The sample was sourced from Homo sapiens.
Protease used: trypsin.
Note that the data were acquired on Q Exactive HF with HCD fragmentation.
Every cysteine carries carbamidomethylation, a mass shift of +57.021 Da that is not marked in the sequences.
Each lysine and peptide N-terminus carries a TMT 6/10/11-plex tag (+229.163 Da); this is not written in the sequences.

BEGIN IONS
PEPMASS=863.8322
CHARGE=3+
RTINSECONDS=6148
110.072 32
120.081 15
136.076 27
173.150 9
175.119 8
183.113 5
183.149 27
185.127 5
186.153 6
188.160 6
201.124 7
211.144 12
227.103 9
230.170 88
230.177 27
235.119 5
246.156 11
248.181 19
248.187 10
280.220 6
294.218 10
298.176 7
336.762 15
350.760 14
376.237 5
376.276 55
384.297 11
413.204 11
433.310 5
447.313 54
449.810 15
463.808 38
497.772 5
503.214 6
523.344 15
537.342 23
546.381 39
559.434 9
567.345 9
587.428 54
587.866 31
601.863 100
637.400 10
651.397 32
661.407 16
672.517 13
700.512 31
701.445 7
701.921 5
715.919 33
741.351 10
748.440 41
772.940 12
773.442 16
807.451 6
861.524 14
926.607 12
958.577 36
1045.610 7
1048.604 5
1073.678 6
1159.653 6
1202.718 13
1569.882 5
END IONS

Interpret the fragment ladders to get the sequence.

Precursor at m/z 863.8322 and 3+, hence neutral mass 2588.475 Da.

y-ion ladder, read starting at the C-terminus, from H2O plus a proton (19.018):
y1 376.276: +357.258 = K(+229.16)
y2 447.313: +71.037 = A
y3 546.381: +99.068 = V
y4 661.407: +115.026 = D
y5 748.440: +87.033 = S
y6 861.524: +113.084 = L/I
y7 958.577: +97.053 = P
y8 1045.610: +87.033 = S
y9 1159.653: +114.043 = N
The last y ion falls 1429.83 short of MH+, which corresponds to an unread stretch

b ladder as read from the N-terminus, with a proton (1.007) as the base:
b1 587.428: +586.421 = K(+229.16) with the terminal +229.16
b2 700.512: +113.084 = L/I
b4 926.607: +226.095 = perhaps E + P (order unknown)
b5 1073.678: +147.071 = F
b6 1202.718: +129.040 = E

Given the precursor mass, the b ion at 1202.718 and the y ion at 1159.653 break bonds that are 228.12 apart: perhaps D + L/I, or E + V (order unknown)

Putting the steps together: KL(226.095 Da)FE(228.12 Da)NSPLSDVAK. This is not a full sequence. Leu and Ile weigh the same, so both are written L.

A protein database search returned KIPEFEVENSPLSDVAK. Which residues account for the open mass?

226.095: PE, 226.095 by calculation
228.12: VE, 228.111 by calculation
Its calculated mass is 2588.467 Da, and the precursor gives 2588.475.

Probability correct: 0.99
Assigned peaks: 120.081 F immonium; 183.113 internal LS-H2O; 183.149 internal IP-CO; 201.124 internal LS; 211.144 internal IP; 227.103 internal PE; 230.170 whole tag; 294.218 b1^2+; 298.176 internal SPL; 350.760 b2^2+; 376.276 y1; 413.204 internal PLSD; 447.313 y2; 463.808 b4^2+; 503.214 internal PEFE; 537.342 b5^2+; 546.381 y3; 559.434 a1; 587.428 b1; 601.863 b6^2+; 651.397 b7^2+; 661.407 y4; 672.517 a2; 700.512 b2; 715.919 b8^2+; 748.440 y5; 772.940 b9^2+; 773.442 b9^2+ M+1; 807.451 b10-H2O^2+; 861.524 y6; 926.607 b4; 958.577 y7; 1045.610 y8; 1073.678 b5; 1159.653 y9; 1202.718 b6